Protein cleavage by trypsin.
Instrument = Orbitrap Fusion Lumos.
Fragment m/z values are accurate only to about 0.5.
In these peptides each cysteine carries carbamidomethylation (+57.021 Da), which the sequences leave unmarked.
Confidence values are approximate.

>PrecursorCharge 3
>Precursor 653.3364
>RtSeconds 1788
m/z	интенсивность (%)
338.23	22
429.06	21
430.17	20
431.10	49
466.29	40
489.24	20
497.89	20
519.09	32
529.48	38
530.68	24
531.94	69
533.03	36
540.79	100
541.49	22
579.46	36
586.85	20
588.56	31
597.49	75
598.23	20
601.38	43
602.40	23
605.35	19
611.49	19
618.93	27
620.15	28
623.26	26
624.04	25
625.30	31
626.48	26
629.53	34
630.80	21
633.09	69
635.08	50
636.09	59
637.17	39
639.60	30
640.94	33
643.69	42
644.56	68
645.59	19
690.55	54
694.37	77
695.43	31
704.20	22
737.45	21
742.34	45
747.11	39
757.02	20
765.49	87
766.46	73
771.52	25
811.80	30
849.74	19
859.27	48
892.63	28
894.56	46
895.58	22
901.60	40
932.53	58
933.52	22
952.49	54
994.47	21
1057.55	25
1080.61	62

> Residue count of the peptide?
The peptide has 16 residues.

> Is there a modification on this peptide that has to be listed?
No, there is none to report.

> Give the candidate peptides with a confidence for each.
LKSKEDSIYEADLQYR
Certainty: 0.99
Next best: -

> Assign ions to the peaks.
338.23 [y2+], 466.29 [y3+], 529.48 [y8++], 579.46 [y4+], 597.49 [b10++], 629.53 [y10++], 633.09 [b11++], 690.55 [b12++], 694.37 [y5+], 695.43 [y5+ 13C], 747.11 [b13++], 765.49 [y6+], 771.52 [b7-NH3+], 859.27 [y14++], 892.63 [b15++], 894.56 [y7+], 895.58 [y7+ 13C], 901.60 [b8+], 1057.55 [y8+]

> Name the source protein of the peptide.
Integrin alpha-1 (Itga1, P18614), residues 707 to 722.

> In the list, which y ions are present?
y2, y3, y4, y5, y6, y7, y8, y10 and y14.